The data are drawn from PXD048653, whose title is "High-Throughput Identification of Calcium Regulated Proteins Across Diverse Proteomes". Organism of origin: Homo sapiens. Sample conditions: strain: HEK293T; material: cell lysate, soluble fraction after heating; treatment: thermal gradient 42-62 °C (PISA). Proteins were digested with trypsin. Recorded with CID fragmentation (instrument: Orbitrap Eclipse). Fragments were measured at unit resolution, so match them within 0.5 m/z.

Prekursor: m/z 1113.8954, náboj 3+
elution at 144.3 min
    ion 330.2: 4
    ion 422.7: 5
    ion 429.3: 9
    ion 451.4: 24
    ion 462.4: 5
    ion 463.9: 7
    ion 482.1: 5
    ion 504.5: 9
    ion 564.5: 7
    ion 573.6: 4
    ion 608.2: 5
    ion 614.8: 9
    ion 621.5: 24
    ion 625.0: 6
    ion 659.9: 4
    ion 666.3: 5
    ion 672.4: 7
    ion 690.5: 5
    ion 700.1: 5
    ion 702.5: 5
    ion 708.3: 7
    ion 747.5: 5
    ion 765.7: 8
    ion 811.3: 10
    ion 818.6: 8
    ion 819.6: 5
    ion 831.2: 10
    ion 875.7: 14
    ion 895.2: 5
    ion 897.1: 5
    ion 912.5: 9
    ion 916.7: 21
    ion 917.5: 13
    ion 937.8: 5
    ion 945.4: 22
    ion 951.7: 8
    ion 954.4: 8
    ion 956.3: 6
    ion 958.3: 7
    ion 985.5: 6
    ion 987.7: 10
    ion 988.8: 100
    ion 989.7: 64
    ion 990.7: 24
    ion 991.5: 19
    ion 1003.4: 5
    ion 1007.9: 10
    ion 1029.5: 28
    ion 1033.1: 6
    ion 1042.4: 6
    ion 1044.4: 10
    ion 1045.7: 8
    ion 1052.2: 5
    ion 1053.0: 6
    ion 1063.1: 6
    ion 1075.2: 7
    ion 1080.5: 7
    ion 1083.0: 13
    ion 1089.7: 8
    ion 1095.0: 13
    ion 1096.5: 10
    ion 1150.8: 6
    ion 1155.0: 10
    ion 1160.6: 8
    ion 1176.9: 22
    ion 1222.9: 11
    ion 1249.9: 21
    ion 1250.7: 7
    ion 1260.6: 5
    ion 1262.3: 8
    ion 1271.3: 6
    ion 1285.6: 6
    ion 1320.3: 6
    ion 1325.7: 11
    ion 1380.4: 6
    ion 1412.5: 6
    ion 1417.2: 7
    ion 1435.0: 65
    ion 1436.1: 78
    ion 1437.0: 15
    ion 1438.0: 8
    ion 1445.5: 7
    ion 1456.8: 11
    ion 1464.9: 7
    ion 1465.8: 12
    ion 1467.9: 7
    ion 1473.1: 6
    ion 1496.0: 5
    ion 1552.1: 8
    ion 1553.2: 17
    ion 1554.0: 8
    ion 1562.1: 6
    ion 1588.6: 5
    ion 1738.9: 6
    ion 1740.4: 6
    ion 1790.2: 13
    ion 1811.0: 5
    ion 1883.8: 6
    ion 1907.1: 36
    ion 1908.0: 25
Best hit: (tmtpro)-QASVGAGIPYSVPAWSC(cam)QM(ox)IC(triox)GSGLK(tmtpro) (highly likely, 90%)
Modifications: a TMTpro tag on the N-terminus, carbamidomethylation on C17, oxidation on M19, trioxidation on C21 and a TMTpro tag on K26
Theoretical neutral mass: 3338.6595 Da
Mass error: +1.5 ppm
Cleavages seen: 16 of 25
Protein match: Acetyl-CoA acetyltransferase, cytosolic (ACAT2, Q9BWD1)
Organism: Homo sapiens
Residues whose order the peaks leave open: Q1-A2, S3-V4, G5-A6, P9-S11, P13-W15, C17-Q18, G22-S23
Matched peaks:
988.8	b8
1436.1	b25-H2O^2
1435.0	b12
989.7	b8+i
1029.5	y7
451.4	y1
621.5	y3
1176.9	y18^2 or y8
916.7	y6
875.7	b7
917.5	y6+i
1083.0	b18^2
1325.7	y22^2
504.5	b2
818.6	b6
765.7	y5
564.5	y2
1464.9	y10
895.2	b15^2
1003.4	y15^2